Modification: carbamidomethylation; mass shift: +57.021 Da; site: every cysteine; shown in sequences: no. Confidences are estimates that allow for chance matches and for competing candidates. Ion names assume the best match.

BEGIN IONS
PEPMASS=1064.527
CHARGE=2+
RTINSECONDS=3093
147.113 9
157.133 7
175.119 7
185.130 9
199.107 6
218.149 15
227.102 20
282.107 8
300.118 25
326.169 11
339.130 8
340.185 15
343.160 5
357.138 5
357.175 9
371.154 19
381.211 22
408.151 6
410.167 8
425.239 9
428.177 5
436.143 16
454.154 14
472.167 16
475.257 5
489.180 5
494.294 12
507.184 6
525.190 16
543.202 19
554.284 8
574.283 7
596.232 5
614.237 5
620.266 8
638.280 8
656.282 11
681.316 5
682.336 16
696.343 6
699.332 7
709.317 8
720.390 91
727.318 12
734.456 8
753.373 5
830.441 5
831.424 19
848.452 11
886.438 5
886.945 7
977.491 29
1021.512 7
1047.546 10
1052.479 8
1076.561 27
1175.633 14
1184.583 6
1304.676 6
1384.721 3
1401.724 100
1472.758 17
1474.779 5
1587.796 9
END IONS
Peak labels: {"1401.724": "y12", "720.390": "y6", "977.491": "y8", "1076.561": "y9", "300.118": "int(PSD)", "381.211": "y3", "227.102": "int(PE)", "831.424": "y7-NH3", "371.154": "int(PSDA)", "1472.758": "y13", "682.336": "int(PEVVEQ)", "218.149": "y2", "340.185": "int(PEL)", "1175.633": "y10", "494.294": "y4", "727.318": "b8", "848.452": "y7", "656.282": "b7", "326.169": "int(PEV)", "1587.796": "y14", "425.239": "int(PEVV)", "147.113": "y1", "185.130": "b2", "357.175": "b4", "554.284": "int(PEVVE)", "1052.479": "b11", "709.317": "b8-H2O", "638.280": "b7-H2O", "282.107": "int(PSD-H2O)", "699.332": "a8", "574.283": "int(PELYA)", "157.133": "a2", "886.945": "y16²⁺ 13C", "1304.676": "y11", "199.107": "int(PE-CO)", "830.441": "y7-H2O", "357.138": "int(N[Deamidated]GPS)", "886.438": "y16²⁺"}
Putative IDs: {"LAN[Deamidated]GPSDAPEVVEQPELYAK": "95%"}
Chemical formula: C94H146N22O34; Monoisotopic mass: 2127.0372 Da; Share of listed intensity explained: 75%; Bond coverage: 15 of 19; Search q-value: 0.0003; Source protein: CRAL-TRIO domain-containing protein (PTTT1_LOCUS11719, A0A8J9X0J1); Protein positions: 104-123; Taxon: Phaeodactylum tricornutum; Order not shown by the fragments: L1-A2, N3-G4, P5-S6, P15-E16

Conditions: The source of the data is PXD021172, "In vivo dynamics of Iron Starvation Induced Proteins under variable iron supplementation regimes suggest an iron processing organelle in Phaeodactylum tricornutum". Sample source (organism): Phaeodactylum tricornutum. Digestion of the proteins employed trypsin. Acquired on Q Exactive Plus.